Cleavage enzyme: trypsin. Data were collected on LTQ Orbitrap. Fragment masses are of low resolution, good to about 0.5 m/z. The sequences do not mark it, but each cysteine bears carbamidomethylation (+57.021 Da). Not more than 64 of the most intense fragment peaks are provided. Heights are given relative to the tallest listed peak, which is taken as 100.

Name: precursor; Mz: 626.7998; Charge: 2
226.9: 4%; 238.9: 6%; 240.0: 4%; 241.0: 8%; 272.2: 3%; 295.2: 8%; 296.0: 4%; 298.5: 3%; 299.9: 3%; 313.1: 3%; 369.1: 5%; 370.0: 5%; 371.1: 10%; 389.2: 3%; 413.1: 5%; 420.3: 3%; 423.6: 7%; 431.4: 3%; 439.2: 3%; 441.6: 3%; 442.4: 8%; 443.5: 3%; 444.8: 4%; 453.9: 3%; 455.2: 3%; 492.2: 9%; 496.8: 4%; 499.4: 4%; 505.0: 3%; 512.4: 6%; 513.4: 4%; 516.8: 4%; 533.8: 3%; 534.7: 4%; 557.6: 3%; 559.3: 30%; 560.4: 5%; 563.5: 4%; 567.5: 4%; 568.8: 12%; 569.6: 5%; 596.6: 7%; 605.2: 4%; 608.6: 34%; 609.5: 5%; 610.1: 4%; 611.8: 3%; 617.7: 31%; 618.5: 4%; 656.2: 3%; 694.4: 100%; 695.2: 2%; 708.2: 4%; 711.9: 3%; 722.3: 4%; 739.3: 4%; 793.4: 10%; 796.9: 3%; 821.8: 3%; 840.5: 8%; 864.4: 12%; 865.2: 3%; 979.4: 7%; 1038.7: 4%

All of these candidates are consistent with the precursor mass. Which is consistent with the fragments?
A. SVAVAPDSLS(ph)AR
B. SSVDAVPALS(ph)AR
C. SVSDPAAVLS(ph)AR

B. Counting the matched b and y ions gives 3 for A, 9 for B and 7 for C.

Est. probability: 0.99
What each peak is: 694.4 -> y6; 617.7 -> parent-H2O++; 559.3 -> b6; 864.4 -> y8; 371.1 -> b4-H2O; 793.4 -> y7; 442.4 -> b5-H2O; 840.5 -> b9; 560.4 -> b6 iso1; 413.1 -> y3; 389.2 -> b4; 443.5 -> b5-H2O iso1; 865.2 -> y8 iso1; 695.2 -> y6 iso1